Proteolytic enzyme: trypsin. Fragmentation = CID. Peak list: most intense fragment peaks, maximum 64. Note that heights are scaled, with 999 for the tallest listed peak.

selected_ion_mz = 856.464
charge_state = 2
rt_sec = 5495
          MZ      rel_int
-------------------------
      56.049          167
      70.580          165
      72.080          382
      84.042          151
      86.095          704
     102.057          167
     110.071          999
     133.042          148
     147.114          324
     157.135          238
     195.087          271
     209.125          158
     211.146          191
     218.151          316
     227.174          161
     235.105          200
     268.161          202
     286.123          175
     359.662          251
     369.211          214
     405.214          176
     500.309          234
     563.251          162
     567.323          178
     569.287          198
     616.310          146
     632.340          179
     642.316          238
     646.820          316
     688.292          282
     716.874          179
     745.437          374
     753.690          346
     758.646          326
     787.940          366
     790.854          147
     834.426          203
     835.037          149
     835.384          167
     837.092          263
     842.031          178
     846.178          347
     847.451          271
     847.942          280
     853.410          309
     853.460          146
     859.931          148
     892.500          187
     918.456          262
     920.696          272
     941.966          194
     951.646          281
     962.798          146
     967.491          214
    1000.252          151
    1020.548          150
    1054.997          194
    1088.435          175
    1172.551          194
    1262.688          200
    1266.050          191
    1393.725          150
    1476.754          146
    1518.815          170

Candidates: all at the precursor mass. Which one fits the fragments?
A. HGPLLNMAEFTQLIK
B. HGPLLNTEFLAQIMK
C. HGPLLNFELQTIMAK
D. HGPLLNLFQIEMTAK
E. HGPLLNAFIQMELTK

Candidate D.

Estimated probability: 99%
Marked peaks: 110.071 = immonium H; 86.095 = immonium L/I; 745.437 = b7; 787.940 = y14^2+; 147.114 = y1; 218.151 = y2; 847.942 = prec-NH3^2+; 847.451 = prec-H2O^2+; 195.087 = b2; 967.491 = y8; 1262.688 = b11; 892.500 = b8; 632.340 = b6; 567.323 = b10^2+; 1393.725 = b12; 1020.548 = b9; 1476.754 = b13-H2O